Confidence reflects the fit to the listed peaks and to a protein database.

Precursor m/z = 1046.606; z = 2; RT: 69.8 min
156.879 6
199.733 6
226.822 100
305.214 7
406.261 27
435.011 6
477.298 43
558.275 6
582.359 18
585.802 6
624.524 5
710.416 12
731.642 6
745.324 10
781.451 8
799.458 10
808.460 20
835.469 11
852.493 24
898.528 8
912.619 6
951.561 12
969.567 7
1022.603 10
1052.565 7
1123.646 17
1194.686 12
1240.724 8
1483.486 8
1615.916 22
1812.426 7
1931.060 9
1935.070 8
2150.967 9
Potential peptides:
1. [TMTpro]-TAPPQVATAVAAQMK[TMTpro] (prob. 0.99)
Modifications: a TMTpro tag on the N-terminus and a TMTpro tag on K15 | Theoretical neutral mass: 2091.2007 Da | Explained intensity: 57% | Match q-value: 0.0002 | Measured neutral mass: 2091.197 Da
Explained peaks: intact tag at 305.214 | b1 at 406.261 | b2 at 477.298 | y2 at 582.359 | y3 at 710.416 | y4 at 781.451 | b5 at 799.458 | y13^2 at 808.460 | y5-17 at 835.469 | y5 at 852.493 | b6 at 898.528 | y6 at 951.561 | b7 at 969.567 | y7 at 1022.603 | y8 at 1123.646 | y9 at 1194.686 | b10 at 1240.724 | y13 at 1615.916

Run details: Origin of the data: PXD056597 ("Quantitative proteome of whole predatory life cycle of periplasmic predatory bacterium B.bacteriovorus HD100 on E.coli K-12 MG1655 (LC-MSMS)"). The specimen is from Bdellovibrio bacteriovorus HD100. The sample: strain: HD100 and K-12 MG1655; material: cell pellet; genotype: wild type; medium: Ca/HEPES buffer. Proteins were subjected to digestion with trypsin. Analysis was carried out on Orbitrap Fusion Lumos.